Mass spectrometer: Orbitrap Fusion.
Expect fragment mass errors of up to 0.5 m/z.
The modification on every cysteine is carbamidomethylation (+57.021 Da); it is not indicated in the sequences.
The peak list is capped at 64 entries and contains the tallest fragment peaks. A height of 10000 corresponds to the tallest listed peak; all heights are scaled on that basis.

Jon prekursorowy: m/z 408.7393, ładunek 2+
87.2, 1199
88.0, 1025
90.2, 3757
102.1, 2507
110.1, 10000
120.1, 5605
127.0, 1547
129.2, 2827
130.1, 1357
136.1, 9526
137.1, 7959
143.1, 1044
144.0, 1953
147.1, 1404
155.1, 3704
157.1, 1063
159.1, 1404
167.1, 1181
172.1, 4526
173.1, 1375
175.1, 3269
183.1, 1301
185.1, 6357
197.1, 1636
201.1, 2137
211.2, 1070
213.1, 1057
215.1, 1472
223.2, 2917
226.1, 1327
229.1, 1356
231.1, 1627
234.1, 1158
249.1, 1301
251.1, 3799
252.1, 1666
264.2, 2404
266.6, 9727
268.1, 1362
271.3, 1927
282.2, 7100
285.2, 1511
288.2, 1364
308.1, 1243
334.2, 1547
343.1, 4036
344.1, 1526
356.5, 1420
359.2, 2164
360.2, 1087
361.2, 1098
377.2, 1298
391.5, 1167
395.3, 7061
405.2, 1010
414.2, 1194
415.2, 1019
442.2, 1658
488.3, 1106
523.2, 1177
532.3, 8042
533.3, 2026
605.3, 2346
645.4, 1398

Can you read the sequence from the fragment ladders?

The neutral mass is 815.464 Da for the 2+ precursor at m/z 408.7393.

Stepping through the y ions from the C-terminus, beginning from water plus a proton (19.018):
y? 185.1: +166.1 = an unresolved gap
y? 282.2: +97.1 = P
y? 395.3: +113.1 = L/I
y? 532.3: +137.0 = H
y? 645.4: +113.1 = L/I
From the last y ion to the whole peptide (MH+): 171.1 = tentatively G + N, order unknown

b ladder from the N-terminus, baseline proton = 1.007:
b2 172.1: +171.1 = tentatively G + N, order unknown
b3 285.2: +113.1 = L/I

The steps fix <171.1>LHLP<166.1>, where a mass stands for residues that they leave open. I and L are not distinguished.

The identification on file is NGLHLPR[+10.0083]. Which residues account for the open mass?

171.1: NG, 171.064 by calculation
166.1: R[+10.0083], 166.109 by calculation
Calculated mass 815.464 Da; observed 815.464 Da.

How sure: high, 99%
Identified fragments:
185.1 y1
282.2 y2
395.3 y3
532.3 y4
266.6 y4^2
645.4 y5
172.1 b2
285.2 b3
167.1 y1-H2O
264.2 y2-H2O
155.1 b2-NH3
268.1 b3-NH3
405.2 b4-NH3
144.0 a2
110.1 imm(H)
533.3 y4 isotope